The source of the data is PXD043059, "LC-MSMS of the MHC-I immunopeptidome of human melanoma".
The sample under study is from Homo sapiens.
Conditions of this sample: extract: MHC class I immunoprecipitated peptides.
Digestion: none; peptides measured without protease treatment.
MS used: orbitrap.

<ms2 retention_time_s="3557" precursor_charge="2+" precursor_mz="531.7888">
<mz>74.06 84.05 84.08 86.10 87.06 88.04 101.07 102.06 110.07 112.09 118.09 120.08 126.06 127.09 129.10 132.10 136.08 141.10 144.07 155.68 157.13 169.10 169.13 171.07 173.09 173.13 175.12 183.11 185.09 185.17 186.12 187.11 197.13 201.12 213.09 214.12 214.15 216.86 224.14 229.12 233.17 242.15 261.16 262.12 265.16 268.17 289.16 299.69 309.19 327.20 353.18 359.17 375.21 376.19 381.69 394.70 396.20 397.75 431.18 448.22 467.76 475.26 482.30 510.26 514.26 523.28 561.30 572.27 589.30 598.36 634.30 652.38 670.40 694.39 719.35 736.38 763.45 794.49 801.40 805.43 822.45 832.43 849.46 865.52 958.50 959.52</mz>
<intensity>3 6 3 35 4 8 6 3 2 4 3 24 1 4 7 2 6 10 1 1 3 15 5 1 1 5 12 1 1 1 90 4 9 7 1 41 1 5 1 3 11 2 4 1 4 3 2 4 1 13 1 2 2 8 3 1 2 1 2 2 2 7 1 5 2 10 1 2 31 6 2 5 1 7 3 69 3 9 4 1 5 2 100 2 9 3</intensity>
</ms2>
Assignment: NVLFNVSNR [confident, 99%]
PTMs: none; Elemental formula: C46H75N15O14; Matched intensity: 70%; Cleavages seen: 7 of 8; Neutral mass: 1061.563 Da; Residues whose order the peaks leave open: N1-V2
Annotation: 86.10 is imm L/I; 87.06 is a1; 112.09 is imm R-NH3; 120.08 is imm F; 169.10 is VS-H2O internal; 175.12 is y1; 186.12 is a2; 187.11 is VS internal; 214.12 is b2; 233.17 is LF-CO internal; 261.16 is LF internal; 262.12 is FN internal; 289.16 is y2; 309.19 is b3-H2O; 327.20 is b3; 359.17 is y3-NH3; 375.21 is LFN internal; 376.19 is y3; 448.22 is FNVS internal; 475.26 is y4; 572.27 is y5-NH3; 589.30 is y5; 719.35 is y6-NH3; 736.38 is y6; 832.43 is y7-NH3; 849.46 is y7